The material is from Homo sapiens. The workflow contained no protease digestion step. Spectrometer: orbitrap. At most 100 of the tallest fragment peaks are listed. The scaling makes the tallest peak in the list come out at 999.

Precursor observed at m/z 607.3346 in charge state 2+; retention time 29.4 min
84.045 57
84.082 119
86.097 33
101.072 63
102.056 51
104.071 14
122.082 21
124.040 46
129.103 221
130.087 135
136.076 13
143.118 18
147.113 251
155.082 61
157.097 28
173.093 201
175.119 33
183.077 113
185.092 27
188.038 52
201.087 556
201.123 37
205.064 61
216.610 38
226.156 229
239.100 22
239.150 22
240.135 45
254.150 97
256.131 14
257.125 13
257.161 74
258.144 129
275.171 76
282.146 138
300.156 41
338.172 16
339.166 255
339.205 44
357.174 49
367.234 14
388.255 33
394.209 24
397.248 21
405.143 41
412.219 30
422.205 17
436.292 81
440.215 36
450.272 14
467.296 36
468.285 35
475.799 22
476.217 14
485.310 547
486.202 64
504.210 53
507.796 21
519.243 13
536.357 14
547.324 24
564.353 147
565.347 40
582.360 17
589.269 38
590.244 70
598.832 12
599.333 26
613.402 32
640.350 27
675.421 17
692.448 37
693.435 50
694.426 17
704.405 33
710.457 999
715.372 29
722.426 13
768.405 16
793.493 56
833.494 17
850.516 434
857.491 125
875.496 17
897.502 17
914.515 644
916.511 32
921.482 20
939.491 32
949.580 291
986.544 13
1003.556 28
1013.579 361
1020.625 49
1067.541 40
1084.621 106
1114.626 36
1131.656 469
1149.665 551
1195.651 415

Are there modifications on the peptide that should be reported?
Yes: oxidation on M5.

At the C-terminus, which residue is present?
Lysine, written K.

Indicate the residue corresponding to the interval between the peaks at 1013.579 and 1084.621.
gap=71.042; residue=alanine (A); residue mass=71.037

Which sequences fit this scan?
EAVGM[+15.9949]PKPLQK, probability 99%

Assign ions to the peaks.
84.045 = E-H2O immonium, 84.082 = K-NH3 immonium, 86.097 = L/I immonium, 101.072 = Q immonium, 102.056 = a1, 129.103 = y1-H2O, 130.087 = y1-NH3, 147.113 = y1, 157.097 = VG internal, 173.093 = a2, 183.077 = b2-H2O, 201.087 = b2, 205.064 = GM[+15.9949] internal, 226.156 = PK internal, 257.161 = y2-H2O, 258.144 = y2-NH3, 275.171 = y2, 282.146 = b3-H2O, 300.156 = b3, 339.166 = b4-H2O, 339.205 = PLQ internal, 357.174 = b4, 388.255 = y3, 436.292 = PKPL internal, 440.215 = b5-CH4SO, 467.296 = y4-H2O, 468.285 = y4-NH3, 476.217 = a5, 485.310 = y4, 486.202 = b5-H2O, 504.210 = b5, 564.353 = PKPLQ internal, 613.402 = y5, 693.435 = y6-NH3, 710.457 = y6, 793.493 = y7-CH4SO, 850.516 = y8-CH4SO, 857.491 = y7, 875.496 = b9-CH4SO, 914.515 = y8, 921.482 = b9-H2O, 939.491 = b9, 949.580 = y9-CH4SO, 1003.556 = b10-CH4SO, 1013.579 = y9, 1020.625 = y10-CH4SO, 1067.541 = b10, 1084.621 = y10

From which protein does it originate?
Rho guanine nucleotide exchange factor 40 (ARHGEF40, Q8TER5), residues 711 to 721.

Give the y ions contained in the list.
y1, y2, y3, y4, y5, y6, y7, y8, y9 and y10.

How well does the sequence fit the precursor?
We calculate m/z 607.3341, so the error is +0.8 ppm.

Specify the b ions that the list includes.
b2, b3, b4, b5, b9 and b10.